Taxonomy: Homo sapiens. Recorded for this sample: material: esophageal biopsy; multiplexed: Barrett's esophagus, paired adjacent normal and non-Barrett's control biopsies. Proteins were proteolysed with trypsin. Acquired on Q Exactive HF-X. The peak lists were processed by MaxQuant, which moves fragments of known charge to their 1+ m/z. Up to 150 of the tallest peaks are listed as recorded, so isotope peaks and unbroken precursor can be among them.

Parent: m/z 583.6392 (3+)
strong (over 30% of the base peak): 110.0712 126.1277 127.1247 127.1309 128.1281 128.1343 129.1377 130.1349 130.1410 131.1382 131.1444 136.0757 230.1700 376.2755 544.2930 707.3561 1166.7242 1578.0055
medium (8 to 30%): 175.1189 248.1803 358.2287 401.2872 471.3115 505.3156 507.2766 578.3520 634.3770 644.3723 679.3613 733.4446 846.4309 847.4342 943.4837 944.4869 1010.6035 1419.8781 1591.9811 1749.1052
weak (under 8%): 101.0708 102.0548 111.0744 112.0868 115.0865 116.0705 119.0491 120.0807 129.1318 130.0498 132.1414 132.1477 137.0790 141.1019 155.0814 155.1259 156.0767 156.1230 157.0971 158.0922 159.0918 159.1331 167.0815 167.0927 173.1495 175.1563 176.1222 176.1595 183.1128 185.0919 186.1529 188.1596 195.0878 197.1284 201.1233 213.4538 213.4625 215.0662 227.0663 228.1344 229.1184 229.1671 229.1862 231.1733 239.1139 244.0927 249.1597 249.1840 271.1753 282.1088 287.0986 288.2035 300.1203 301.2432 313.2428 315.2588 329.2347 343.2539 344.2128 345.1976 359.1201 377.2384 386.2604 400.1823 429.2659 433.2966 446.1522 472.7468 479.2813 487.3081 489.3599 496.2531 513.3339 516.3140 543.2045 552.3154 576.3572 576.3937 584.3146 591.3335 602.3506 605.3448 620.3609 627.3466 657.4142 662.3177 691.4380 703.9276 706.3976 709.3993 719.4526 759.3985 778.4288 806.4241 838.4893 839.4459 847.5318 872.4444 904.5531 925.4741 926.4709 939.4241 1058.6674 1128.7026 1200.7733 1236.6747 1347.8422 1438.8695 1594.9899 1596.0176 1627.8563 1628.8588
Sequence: [TMT6plex]-QADYVPSDQDLLR
Confidence: very strong
Alternative assignments: none in contention
Precursor error: +0.8 ppm | Explained intensity: 62% | Bonds covered: 12 of 12 | Protein: Guanine nucleotide-binding protein G(s) subunit alpha isoforms short (GNAS, P63092) | Organism: Homo sapiens
Annotation: y1 175.1189, y2 288.2035, y3 401.2872, y4 516.3140, y5 644.3723, y6 759.3985, y7 846.4309, y8 943.4837, b1 358.2287, b2 429.2659, b3 544.2930, b4 707.3561, b5 806.4241, y1-NH3 158.0922, y2-NH3 271.1753, y5-NH3 627.3466, y8-H2O 925.4741, a4 679.3613, a5 778.4288, int. PSD-H2O 282.1088, int. PSD 300.1203, int. DQD 359.1201, int. SDQD 446.1522, int. PSDQD 543.2045, imm. Q 101.0708, imm. R-NH3 112.0868, imm. Y 136.0757, tag ion 230.1700, reporter 126.1277, reporter 127.1247, reporter 127.1309, reporter 128.1281, reporter 128.1343, reporter 129.1318, reporter 129.1377, reporter 130.1349, reporter 130.1410, reporter 131.1382, reporter 131.1444, reporter M+1 132.1414, reporter M+1 132.1477, imm. Y M+1 137.0790, y1 M+1 176.1222, tag ion M+1 231.1733